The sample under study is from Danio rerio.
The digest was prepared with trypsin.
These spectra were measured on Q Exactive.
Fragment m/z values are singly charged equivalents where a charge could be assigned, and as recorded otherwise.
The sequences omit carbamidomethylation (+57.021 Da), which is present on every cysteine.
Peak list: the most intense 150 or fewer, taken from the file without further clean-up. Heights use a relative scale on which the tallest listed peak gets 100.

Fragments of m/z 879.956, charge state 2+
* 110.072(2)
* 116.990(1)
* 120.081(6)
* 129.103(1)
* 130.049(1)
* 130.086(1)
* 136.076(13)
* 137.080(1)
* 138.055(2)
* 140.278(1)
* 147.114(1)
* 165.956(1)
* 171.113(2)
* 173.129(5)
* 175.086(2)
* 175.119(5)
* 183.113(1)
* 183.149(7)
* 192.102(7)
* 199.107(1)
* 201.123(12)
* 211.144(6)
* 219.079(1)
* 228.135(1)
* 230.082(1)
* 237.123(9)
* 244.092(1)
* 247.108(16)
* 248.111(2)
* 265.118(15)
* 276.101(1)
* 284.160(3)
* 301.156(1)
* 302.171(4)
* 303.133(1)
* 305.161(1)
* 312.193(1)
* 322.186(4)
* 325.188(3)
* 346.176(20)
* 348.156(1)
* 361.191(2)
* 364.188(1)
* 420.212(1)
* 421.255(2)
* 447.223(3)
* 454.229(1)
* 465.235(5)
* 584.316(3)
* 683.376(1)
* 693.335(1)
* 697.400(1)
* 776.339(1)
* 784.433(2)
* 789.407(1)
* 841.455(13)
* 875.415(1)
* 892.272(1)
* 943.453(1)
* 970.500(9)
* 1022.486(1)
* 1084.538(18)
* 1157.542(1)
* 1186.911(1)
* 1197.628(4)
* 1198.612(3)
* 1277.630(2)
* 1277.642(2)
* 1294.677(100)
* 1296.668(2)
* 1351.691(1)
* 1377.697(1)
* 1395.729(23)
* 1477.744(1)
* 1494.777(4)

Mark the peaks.
120.081 is imm. F, 136.076 is imm. Y, 137.080 is imm. Y iso1, 171.113 is int. TP-CO, 173.129 is int. TV-CO, 175.119 is y1, 183.113 is int. TV-H2O, 183.149 is int. PL-CO, 199.107 is int. TP, 201.123 is int. TV, 211.144 is int. PL, 228.135 is int. LN, 237.123 is a2, 244.092 is int. NE, 247.108 is b2-H2O, 248.111 is b2-H2O iso1, 265.118 is b2, 284.160 is int. TVT-H2O, 302.171 is int. TVT, 305.161 is y2-NH3, 312.193 is int. TPL, 322.186 is y2, 325.188 is int. PLN, 346.176 is b3-H2O, 364.188 is b3, 421.255 is y3, 447.223 is b4-H2O, 454.229 is int. PLNE, 465.235 is b4, 584.316 is y4, 697.400 is y5, 784.433 is y6, 789.407 is b7, 841.455 is y7, 970.500 is y8, 1084.538 is y9, 1197.628 is y10, 1277.642 is y11-NH3, 1294.677 is y11, 1395.729 is y12, 1494.777 is y13

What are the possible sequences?
1. YTVTPLNEGSLYVFR, 99%

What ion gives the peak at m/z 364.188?
The peak at m/z 364.188 is the ion b3, which here means the first 3 residues (YTV), charge 1+.

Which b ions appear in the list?
b2, b3, b4 and b7.

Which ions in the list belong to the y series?
y1, y2, y3, y4, y5, y6, y7, y8, y9, y10, y11, y12 and y13.